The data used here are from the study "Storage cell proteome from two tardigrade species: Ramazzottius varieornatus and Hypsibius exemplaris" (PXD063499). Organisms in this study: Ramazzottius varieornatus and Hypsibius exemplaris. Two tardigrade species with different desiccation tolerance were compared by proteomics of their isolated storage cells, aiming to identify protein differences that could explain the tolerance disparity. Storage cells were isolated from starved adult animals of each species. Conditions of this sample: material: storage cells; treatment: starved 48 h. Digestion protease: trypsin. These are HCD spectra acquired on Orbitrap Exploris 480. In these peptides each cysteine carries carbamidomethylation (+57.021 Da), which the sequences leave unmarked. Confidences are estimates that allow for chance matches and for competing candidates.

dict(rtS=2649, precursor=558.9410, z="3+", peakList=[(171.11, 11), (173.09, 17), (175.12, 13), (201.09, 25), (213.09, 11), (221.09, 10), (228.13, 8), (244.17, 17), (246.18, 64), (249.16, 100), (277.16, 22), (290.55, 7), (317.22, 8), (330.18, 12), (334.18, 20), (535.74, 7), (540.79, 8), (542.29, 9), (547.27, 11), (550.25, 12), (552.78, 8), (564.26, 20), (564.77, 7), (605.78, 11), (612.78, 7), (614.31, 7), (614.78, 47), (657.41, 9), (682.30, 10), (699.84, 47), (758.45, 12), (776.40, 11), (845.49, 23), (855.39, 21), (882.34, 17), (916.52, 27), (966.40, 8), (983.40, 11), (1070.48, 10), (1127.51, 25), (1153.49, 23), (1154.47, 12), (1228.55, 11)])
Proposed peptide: LYGLTGSQGNHGEDVK (firm)
Calculated monoisotopic mass: 1673.8009 Da
Error: +0.2 ppm
Share of listed intensity explained: 57%
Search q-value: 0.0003
Precursor neutral mass: 1673.801 Da
Peak annotations: a2 (249.16), y2 (246.18), y14^2 (699.84), y12^2 (614.78), y11 (1127.51), b2 (277.16), y8 (855.39), y11^2 (564.26), b3 (334.18), y12-H2O^2 (605.78), y5 (547.27), y12 (1228.55), internal GL (171.11), internal YG (221.09), y10 (1070.48), b11^2 (564.77), y10^2 (535.74)